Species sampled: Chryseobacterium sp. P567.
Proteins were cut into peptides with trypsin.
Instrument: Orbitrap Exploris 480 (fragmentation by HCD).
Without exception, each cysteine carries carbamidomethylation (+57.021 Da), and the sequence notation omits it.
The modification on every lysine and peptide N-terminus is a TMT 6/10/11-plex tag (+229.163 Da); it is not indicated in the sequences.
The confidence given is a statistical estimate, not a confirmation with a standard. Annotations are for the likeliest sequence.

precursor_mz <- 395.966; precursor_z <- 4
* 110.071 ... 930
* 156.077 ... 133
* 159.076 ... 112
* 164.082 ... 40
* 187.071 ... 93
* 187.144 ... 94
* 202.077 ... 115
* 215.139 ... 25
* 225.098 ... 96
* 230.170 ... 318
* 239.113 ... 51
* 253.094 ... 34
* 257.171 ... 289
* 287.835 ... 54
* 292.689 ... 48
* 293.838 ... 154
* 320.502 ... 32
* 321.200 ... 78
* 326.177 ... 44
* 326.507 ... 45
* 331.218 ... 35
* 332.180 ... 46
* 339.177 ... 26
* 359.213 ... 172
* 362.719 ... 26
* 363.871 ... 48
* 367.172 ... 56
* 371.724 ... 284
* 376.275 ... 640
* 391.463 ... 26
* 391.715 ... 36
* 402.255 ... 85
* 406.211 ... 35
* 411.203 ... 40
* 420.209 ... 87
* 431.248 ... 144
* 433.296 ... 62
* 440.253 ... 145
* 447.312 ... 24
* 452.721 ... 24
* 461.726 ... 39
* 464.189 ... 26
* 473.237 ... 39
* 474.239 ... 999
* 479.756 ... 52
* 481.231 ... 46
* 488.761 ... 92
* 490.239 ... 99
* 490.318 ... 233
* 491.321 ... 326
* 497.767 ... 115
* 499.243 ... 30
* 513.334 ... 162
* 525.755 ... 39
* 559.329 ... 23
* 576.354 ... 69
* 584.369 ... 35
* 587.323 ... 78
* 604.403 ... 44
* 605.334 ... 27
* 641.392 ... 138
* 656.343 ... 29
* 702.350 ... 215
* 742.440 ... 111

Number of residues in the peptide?
A total of 10 residues.

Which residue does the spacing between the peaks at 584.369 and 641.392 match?
Peak-to-peak difference 57.023; matches glycine (G), residue mass 57.021.

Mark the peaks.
{"376.275": "y(1)", "513.334": "y(2)", "257.171": "y(2)²⁺", "584.369": "y(3)", "292.689": "y(3)²⁺", "641.392": "y(4)", "321.200": "y(4)²⁺", "742.440": "y(5)", "371.724": "y(5)²⁺", "440.253": "y(6)²⁺", "293.838": "y(6)³⁺", "497.767": "y(7)²⁺", "332.180": "y(7)³⁺", "359.213": "b(1)", "474.239": "b(2)", "587.323": "b(3)", "702.350": "b(4)", "420.209": "b(5)²⁺", "499.243": "b(7)²⁺", "362.719": "y(5)-H2O²⁺", "431.248": "y(6)-H2O²⁺", "488.761": "y(7)-H2O²⁺", "411.203": "b(5)-H2O²⁺", "461.726": "b(6)-H2O²⁺", "490.239": "b(7)-H2O²⁺", "525.755": "b(8)-H2O²⁺", "331.218": "a(1)", "559.329": "a(3)", "391.463": "p-H2O⁴⁺", "159.076": "int(TG)", "225.098": "int(N[Deamidated]H-CO)", "239.113": "int(HT)", "253.094": "int(N[Deamidated]H)", "367.172": "int(HTGA)", "110.071": "imm(H)", "230.170": "intact tag", "391.715": "p-H2O⁴⁺ isotope"}

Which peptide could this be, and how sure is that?
EDLN[Deamidated]HTGAHK
Reliability: 99%

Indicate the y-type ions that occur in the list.
y1, y2, y3, y4, y5, y6 and y7.